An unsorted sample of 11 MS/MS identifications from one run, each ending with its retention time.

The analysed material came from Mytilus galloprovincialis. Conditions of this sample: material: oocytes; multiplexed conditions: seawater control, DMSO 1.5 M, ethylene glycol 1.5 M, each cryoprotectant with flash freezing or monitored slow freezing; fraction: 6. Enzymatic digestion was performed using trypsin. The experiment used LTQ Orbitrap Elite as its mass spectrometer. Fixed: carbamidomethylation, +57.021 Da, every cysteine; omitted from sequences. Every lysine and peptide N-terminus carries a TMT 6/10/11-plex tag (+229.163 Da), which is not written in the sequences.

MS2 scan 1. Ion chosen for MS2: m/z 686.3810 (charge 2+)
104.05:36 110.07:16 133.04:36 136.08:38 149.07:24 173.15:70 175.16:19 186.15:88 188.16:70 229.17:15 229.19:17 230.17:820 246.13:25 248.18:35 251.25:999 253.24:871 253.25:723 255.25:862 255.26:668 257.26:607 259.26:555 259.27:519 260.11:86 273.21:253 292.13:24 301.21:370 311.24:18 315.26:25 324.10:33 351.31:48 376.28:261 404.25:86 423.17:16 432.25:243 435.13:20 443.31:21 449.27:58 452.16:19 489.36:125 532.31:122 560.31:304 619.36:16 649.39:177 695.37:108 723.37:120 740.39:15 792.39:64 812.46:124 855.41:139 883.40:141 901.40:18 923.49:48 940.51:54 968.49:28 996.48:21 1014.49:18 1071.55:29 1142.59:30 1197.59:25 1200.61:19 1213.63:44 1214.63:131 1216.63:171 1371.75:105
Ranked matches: {"AMQYCIK": "99%"}
Marked peaks: immonium M at 104.05; immonium C(cam) at 133.04; immonium Y at 136.08; cleaved tag at 230.17; a1 at 273.21; b1 at 301.21; y1 at 376.28; a2 at 404.25; int. MQY at 423.17; b2 at 432.25; int. QYC at 452.16; y2 at 489.36; a3 at 532.31; b3 at 560.31; y3 at 649.39; a4 at 695.37; b4 at 723.37; y4 at 812.46; a5 at 855.41; b5 at 883.40; y5-NH3 at 923.49; y5 at 940.51; a6 at 968.49; b6 at 996.48; y6 at 1071.55; parent at 1371.75
RT: 96.5 min

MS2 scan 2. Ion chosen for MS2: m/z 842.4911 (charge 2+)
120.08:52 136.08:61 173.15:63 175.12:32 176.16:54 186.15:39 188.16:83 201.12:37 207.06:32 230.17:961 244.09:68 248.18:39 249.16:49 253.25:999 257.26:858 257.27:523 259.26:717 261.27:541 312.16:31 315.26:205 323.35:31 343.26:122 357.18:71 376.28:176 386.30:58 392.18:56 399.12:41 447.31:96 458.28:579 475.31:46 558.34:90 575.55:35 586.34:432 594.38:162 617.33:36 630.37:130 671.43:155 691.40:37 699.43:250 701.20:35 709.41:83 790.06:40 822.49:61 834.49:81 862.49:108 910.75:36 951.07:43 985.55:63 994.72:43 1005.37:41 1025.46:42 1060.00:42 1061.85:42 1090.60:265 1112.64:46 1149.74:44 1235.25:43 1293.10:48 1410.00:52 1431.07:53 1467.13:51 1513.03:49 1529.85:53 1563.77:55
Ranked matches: {"IDQLYLDFAK": "99%"}
Marked peaks: immonium F at 120.08; immonium Y at 136.08; cleaved tag at 230.17; a1 at 315.26; b1 at 343.26; int. DQL at 357.18; y1 at 376.28; int. YLD at 392.18; y2 at 447.31; b2 at 458.28; a3 at 558.34; b3 at 586.34; y3 at 594.38; a4 at 671.43; y4-H2O at 691.40; b4 at 699.43; y4 at 709.41; y5 at 822.49; a5 at 834.49; b5 at 862.49; y6 at 985.55; b7 at 1090.60
RT: 170.2 min

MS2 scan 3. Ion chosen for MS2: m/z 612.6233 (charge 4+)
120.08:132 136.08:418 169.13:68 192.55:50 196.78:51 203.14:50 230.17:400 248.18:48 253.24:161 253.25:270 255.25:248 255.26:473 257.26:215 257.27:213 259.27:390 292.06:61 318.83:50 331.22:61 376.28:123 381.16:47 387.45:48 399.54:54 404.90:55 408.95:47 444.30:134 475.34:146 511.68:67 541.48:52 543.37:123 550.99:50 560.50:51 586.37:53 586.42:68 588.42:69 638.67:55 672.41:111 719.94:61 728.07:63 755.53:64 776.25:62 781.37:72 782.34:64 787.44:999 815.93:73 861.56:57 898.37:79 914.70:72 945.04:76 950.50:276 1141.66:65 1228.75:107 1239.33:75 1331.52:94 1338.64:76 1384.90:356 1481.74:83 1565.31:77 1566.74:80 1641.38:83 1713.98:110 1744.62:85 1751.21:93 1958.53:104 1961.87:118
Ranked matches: {"TIVEDYIPVDKQLVK": "99%"}
Marked peaks: immonium Y at 136.08; cleaved tag at 230.17; b1 at 331.22; y1 at 376.28; b2 at 444.30; y2 at 475.34; b3 at 543.37; y6-NH3++ at 586.37; y3 at 588.42; b4 at 672.41; b5 at 787.44; b6 at 950.50; y8 at 1384.90; b11-H2O at 1713.98
RT: 140.3 min

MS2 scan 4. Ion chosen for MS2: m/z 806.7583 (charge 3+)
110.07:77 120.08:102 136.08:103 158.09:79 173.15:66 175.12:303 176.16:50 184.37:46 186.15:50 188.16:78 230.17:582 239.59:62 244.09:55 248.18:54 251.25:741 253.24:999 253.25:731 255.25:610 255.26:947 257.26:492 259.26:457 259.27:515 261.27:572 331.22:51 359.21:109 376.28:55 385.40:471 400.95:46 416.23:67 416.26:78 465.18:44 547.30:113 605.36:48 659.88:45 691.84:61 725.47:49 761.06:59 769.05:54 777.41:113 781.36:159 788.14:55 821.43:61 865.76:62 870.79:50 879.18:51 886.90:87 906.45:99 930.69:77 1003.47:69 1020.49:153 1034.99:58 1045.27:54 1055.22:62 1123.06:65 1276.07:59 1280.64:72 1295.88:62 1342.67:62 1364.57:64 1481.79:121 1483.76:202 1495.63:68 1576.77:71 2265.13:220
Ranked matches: {"EGYSDKFINEMVMGALR": "99%"}
Marked peaks: immonium F at 120.08; immonium Y at 136.08; y1-NH3 at 158.09; y1 at 175.12; cleaved tag at 230.17; a1 at 331.22; b1 at 359.21; b2 at 416.23; y4 at 416.26; y5 at 547.30; y7 at 777.41; b5 at 781.36; b10++ at 821.43; y8 at 906.45; y9-NH3 at 1003.47; y9 at 1020.49; y11 at 1280.64
RT: 162.3 min

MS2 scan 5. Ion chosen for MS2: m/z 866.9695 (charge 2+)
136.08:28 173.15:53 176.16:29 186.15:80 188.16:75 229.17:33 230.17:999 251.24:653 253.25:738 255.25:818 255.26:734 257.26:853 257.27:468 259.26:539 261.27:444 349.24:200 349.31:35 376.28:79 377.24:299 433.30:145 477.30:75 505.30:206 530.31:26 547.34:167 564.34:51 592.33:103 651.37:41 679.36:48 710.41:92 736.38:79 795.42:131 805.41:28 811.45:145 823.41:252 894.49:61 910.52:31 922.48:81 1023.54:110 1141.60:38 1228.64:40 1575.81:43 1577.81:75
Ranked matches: {"FQSSGSVTYNGK": "99%"}
Marked peaks: immonium Y at 136.08; cleaved tag at 230.17; a1 at 349.24; y1 at 376.28; b1 at 377.24; y2 at 433.30; a2 at 477.30; b2 at 505.30; y3-NH3 at 530.31; y3 at 547.34; a3 at 564.34; b3 at 592.33; a4 at 651.37; b4 at 679.36; y4 at 710.41; b5 at 736.38; a6 at 795.42; b6-H2O at 805.41; y5 at 811.45; b6 at 823.41; a7 at 894.49; y6 at 910.52; b7 at 922.48; b8 at 1023.54; y9 at 1141.60; y10 at 1228.64
RT: 91.2 min

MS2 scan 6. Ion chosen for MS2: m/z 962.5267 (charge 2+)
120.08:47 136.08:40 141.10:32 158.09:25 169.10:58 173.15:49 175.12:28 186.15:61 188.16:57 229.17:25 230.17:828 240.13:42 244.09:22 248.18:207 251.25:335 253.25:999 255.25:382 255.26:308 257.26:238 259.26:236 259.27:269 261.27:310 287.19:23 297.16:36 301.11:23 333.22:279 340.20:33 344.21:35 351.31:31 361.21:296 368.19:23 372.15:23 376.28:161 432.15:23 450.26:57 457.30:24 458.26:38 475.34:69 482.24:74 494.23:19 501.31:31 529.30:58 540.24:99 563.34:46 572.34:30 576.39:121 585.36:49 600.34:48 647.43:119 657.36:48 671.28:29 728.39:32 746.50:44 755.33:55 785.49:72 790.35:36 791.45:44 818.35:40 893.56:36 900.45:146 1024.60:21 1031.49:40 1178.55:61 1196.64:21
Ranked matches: {"MPAAGAGDMFVATVK": "99%"}
Marked peaks: immonium F at 120.08; cleaved tag at 230.17; int. PAA at 240.13; int. AGD at 244.09; int. PAAG at 297.16; int. GAGD at 301.11; a1 at 333.22; b1 at 361.21; int. PAAGA at 368.19; y1 at 376.28; b2 at 458.26; y2 at 475.34; a3 at 501.31; b3 at 529.30; a4 at 572.34; y3 at 576.39; b4 at 600.34; y4 at 647.43; b5 at 657.36; b6 at 728.39; y5 at 746.50; y6 at 893.56; b8 at 900.45; b9 at 1031.49; b10 at 1178.55
RT: 140.2 min

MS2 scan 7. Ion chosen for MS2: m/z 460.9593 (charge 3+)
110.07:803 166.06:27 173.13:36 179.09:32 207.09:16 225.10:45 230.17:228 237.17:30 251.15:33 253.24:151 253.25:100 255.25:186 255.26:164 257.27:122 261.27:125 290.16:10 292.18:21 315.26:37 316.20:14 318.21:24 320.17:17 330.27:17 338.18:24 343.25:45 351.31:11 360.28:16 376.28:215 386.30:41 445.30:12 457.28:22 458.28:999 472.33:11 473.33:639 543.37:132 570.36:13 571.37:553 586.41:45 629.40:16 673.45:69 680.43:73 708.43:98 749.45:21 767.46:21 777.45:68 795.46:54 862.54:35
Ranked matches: {"IDIHSLPK": "99%"}
Marked peaks: immonium H at 110.07; int. HS-H2O at 207.09; int. HS at 225.10; cleaved tag at 230.17; y2++ at 237.17; int. IH at 251.15; a1 at 315.26; int. IHS-H2O at 320.17; int. IHS at 338.18; b1 at 343.25; y1 at 376.28; b2 at 458.28; y2 at 473.33; a3 at 543.37; b3 at 571.37; y3 at 586.41; y4 at 673.45; a4 at 680.43; b4 at 708.43; a5 at 767.46; b5-H2O at 777.45; b5 at 795.46
RT: 103.1 min

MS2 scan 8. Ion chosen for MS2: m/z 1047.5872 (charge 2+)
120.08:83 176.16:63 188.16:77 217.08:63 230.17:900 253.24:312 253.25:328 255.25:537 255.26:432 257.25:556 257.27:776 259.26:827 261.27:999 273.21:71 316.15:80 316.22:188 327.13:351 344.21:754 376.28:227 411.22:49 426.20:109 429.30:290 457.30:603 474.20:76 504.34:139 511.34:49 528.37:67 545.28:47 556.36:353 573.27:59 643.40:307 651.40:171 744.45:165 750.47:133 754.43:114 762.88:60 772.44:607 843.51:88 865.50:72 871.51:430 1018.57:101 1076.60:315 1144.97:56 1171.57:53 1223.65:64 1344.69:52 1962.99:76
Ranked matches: {"NLVSEVFPNDVFQK": "99%"}
Marked peaks: immonium F at 120.08; int. SE at 217.08; cleaved tag at 230.17; int. VSE at 316.15; a1 at 316.22; int. PND at 327.13; b1 at 344.21; y1 at 376.28; int. PNDV at 426.20; a2 at 429.30; b2 at 457.30; int. FPND at 474.20; y2 at 504.34; a3 at 528.37; b3 at 556.36; int. PNDVF at 573.27; b4 at 643.40; y3 at 651.40; a5 at 744.45; y4 at 750.47; b5-H2O at 754.43; b5 at 772.44; a6 at 843.51; y5 at 865.50; b6 at 871.51; b7 at 1018.57; y7 at 1076.60; y8 at 1223.65; b10 at 1344.69
RT: 165.0 min

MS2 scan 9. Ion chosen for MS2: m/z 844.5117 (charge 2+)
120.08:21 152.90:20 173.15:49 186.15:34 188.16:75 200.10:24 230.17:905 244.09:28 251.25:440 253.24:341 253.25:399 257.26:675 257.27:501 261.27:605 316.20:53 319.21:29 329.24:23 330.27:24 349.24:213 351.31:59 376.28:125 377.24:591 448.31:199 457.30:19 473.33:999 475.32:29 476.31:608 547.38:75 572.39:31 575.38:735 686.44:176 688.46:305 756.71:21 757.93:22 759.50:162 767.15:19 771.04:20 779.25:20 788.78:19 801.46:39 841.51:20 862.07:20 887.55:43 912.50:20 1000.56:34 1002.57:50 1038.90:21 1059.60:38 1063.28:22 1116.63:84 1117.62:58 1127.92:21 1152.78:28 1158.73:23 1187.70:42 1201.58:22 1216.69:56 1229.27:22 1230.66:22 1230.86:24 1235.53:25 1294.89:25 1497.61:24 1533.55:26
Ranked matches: {"FVVIAQDGGVPK": "99%"}
Marked peaks: immonium F at 120.08; int. AQ at 200.10; cleaved tag at 230.17; int. QD at 244.09; a1 at 349.24; y1 at 376.28; b1 at 377.24; a2 at 448.31; y2 at 473.33; b2 at 476.31; a3 at 547.38; y3 at 572.39; b3 at 575.38; y5 at 686.44; b4 at 688.46; b5 at 759.50; y6 at 801.46; b6 at 887.55; y7-NH3 at 912.50; y8 at 1000.56; b7 at 1002.57; b8 at 1059.60; b9 at 1116.63
RT: 130.4 min

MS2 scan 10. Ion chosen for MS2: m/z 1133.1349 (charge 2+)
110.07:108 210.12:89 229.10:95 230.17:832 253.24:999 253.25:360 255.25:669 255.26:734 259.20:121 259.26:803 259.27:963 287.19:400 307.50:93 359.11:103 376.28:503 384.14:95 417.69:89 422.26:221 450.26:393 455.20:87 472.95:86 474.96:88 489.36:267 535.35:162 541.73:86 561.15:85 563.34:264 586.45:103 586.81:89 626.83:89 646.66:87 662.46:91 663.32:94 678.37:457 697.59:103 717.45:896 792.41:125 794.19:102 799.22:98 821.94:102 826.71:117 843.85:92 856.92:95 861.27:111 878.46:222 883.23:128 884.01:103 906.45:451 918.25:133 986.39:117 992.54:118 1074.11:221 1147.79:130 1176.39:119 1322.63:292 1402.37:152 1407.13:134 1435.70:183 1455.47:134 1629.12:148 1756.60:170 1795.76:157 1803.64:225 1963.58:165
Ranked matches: {"GYIDNNLTDSLLPMIK": "99%"}
Marked peaks: cleaved tag at 230.17; a1 at 259.20; b1 at 287.19; y1 at 376.28; a2 at 422.26; b2 at 450.26; y2 at 489.36; a3 at 535.35; b3 at 563.34; b4 at 678.37; y4 at 717.45; b5 at 792.41; a6 at 878.46; b6 at 906.45; b10 at 1322.63
RT: 180.7 min

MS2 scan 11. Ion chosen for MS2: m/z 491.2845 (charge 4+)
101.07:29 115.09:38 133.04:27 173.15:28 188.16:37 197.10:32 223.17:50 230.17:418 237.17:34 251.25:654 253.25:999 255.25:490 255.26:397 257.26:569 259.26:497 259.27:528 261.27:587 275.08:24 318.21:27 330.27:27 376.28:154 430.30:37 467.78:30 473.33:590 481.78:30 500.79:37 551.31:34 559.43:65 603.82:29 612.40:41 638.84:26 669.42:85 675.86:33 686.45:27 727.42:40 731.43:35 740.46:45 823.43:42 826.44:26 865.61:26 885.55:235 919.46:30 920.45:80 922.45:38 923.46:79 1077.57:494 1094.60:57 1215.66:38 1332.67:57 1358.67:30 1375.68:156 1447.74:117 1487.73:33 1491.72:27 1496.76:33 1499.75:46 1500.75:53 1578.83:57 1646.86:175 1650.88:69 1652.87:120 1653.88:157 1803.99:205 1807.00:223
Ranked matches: {"KCNTDQAGRPK": "99%"}
Marked peaks: immonium Q at 101.07; immonium C(cam) at 133.04; cleaved tag at 230.17; y2++ at 237.17; y1 at 376.28; y2 at 473.33; b4++ at 481.78; y7++ at 500.79; y8++ at 551.31; a1 at 559.43; y3-NH3 at 612.40; b7++ at 638.84; y4-NH3 at 669.42; y4 at 686.45; y5-NH3 at 740.46; y6 at 885.55; b5 at 1077.57; y9 at 1215.66; y10-NH3 at 1358.67
RT: 45.1 min